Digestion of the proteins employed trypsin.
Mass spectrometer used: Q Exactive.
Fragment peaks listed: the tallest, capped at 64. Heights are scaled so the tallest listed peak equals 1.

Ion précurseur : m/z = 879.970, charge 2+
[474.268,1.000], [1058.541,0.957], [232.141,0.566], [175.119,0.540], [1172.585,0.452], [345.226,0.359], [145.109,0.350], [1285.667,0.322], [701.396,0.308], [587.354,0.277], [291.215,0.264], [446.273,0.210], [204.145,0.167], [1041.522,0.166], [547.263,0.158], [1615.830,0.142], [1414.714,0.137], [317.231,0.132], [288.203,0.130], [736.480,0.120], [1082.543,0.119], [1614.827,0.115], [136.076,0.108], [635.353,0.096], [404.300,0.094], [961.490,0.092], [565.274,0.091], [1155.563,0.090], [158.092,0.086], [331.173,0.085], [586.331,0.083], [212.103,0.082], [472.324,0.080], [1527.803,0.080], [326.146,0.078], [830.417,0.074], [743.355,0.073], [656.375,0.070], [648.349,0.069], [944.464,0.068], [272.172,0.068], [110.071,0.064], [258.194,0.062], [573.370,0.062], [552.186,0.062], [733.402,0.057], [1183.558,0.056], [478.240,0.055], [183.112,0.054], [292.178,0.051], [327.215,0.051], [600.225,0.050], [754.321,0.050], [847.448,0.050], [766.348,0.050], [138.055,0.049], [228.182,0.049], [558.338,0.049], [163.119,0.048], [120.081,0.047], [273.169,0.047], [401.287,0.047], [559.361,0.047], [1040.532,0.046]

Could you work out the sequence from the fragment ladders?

The uncharged mass of the precursor at m/z 879.970 (2+) is 1757.925 Da.

Series: y; read from: C-terminus; start: water plus a proton (19.018):
y1 175.119: +156.101 = R
y2 288.203: +113.084 = L/I
y3 401.287: +113.084 = L/I
y4 472.324: +71.037 = A
y5 573.370: +101.046 = T
y6 733.402: +160.032 = C(+57.02)
y7 847.448: +114.046 = N
y8 961.490: +114.042 = N
y9 1058.541: +97.051 = P
y10 1172.585: +114.044 = N
y11 1285.667: +113.082 = L/I
y12 1414.714: +129.047 = E
y13 1527.803: +113.089 = L/I
The last y ion falls 231.13 short of MH+, which corresponds to S with the terminal +144.10

The b ladder begins at 1.007 (a proton) and is read from the N-terminus:
b1 232.141: +231.134 = S with the terminal +144.10
b2 345.226: +113.085 = L/I
b3 474.268: +129.042 = E
b4 587.354: +113.086 = L/I
b5 701.396: +114.042 = N

The match is the peptide (itraq4)-SLELNPNNC(cam)TALLR. Its calculated mass is 1757.922 Da. Caveat: nothing in these steps tells L from I.

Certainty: 0.99
Interpreted peaks: 175.119: y1 | 288.203: y2 | 401.287: y3 | 472.324: y4 | 573.370: y5 | 733.402: y6 | 847.448: y7 | 961.490: y8 | 1058.541: y9 | 1172.585: y10 | 1285.667: y11 | 1414.714: y12 | 1527.803: y13 | 232.141: b1 | 345.226: b2 | 474.268: b3 | 587.354: b4 | 701.396: b5 | 158.092: y1-NH3 | 830.417: y7-NH3 | 944.464: y8-NH3 | 1040.532: y9-H2O | 1041.522: y9-NH3 | 1155.563: y10-NH3 | 327.215: b2-H2O | 204.145: a1 | 317.231: a2 | 446.273: a3 | 559.361: a4 | 212.103: int NP | 326.146: int NPN | 145.109: cleaved tag